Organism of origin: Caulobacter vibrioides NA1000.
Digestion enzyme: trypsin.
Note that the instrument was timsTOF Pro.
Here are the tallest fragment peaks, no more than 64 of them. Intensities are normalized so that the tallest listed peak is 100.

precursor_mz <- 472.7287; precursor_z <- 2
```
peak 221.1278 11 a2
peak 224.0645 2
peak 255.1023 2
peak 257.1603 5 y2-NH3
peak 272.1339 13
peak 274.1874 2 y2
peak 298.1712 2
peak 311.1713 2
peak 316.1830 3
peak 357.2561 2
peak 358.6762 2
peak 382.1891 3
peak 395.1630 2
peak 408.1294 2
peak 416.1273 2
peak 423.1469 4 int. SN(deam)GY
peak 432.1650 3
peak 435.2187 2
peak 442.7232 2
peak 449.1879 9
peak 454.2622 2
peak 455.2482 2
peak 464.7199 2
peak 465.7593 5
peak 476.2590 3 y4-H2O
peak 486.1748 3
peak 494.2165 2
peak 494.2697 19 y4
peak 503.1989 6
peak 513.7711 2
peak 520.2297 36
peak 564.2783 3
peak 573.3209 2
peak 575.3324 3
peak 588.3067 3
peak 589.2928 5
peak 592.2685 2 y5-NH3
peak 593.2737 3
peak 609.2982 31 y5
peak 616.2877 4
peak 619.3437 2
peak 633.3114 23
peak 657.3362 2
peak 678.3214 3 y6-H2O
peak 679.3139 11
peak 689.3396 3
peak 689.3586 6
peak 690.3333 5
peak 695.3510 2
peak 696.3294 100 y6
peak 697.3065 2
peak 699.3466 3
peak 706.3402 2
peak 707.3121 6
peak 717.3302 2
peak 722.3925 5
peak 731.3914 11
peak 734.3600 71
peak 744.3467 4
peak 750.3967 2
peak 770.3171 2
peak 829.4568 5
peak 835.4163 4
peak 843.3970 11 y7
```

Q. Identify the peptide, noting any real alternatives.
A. TFSN(deam)GYVR (confidence 99%)

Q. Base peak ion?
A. The peak at m/z 696.3294 is y6: the last 6 residues (SNGYVR), charge 1+.